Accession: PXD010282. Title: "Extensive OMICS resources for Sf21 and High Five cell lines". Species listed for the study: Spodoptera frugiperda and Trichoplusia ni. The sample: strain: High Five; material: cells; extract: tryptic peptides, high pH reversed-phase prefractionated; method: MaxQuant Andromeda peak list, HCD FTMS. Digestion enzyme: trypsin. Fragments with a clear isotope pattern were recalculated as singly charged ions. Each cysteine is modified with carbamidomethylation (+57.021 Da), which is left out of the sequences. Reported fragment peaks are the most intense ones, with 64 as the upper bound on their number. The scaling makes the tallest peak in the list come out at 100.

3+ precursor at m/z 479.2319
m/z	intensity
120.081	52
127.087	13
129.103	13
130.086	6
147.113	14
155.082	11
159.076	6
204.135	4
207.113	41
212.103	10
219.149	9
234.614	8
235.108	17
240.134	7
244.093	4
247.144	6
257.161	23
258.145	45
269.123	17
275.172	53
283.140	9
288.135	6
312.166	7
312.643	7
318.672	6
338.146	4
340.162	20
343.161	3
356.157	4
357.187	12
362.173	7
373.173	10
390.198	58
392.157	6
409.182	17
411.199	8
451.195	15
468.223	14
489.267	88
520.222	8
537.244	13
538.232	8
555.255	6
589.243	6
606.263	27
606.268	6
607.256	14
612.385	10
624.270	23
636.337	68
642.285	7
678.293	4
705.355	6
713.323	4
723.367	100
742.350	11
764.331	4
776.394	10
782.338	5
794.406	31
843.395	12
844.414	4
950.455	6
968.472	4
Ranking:
1) GPNAQSSASFVDQK (99%)
PTMs: none; Monoisotopic mass: 1434.6739 Da; Precursor error: -0.0 ppm; Matched intensity: 83%; Bonds covered: 12 of 13; Source protein: Protein yellow (LOC113498622, A0A7E5W1J7); Protein positions: 299-312; Stretches of unproven order: G1-P2
Fragment ions:
m/z 723.367: y6
m/z 489.267: y4
m/z 636.337: y5
m/z 390.198: y3
m/z 275.172: y2
m/z 120.081: immonium F
m/z 258.145: y2-NH3
m/z 207.113: internal SF-CO
m/z 794.406: y7
m/z 257.161: y2-H2O
m/z 624.270: b7-H2O
m/z 340.162: b4
m/z 235.108: internal SF
m/z 269.123: b3
m/z 451.195: b5-NH3
m/z 468.223: b5
m/z 147.113: y1
m/z 537.244: b6-H2O
m/z 129.103: y1-H2O
m/z 127.087: a2
m/z 155.082: b2
m/z 212.103: internal PN
m/z 373.173: y3-NH3
m/z 776.394: y7-H2O
m/z 283.140: internal PNA
m/z 219.149: internal FV-CO
m/z 411.199: internal PNAQ
m/z 538.232: b6-NH3
m/z 362.173: internal FVD
m/z 312.166: a4
m/z 642.285: b7
m/z 705.355: y6-H2O
m/z 555.255: b6
m/z 950.455: y9-H2O
m/z 159.076: internal SA
m/z 130.086: y1-NH3
m/z 318.672: y5^2
m/z 247.144: internal FV
m/z 782.338: b9-H2O
m/z 968.472: y9
m/z 713.323: b8
m/z 244.093: internal DQ
m/z 343.161: internal VDQ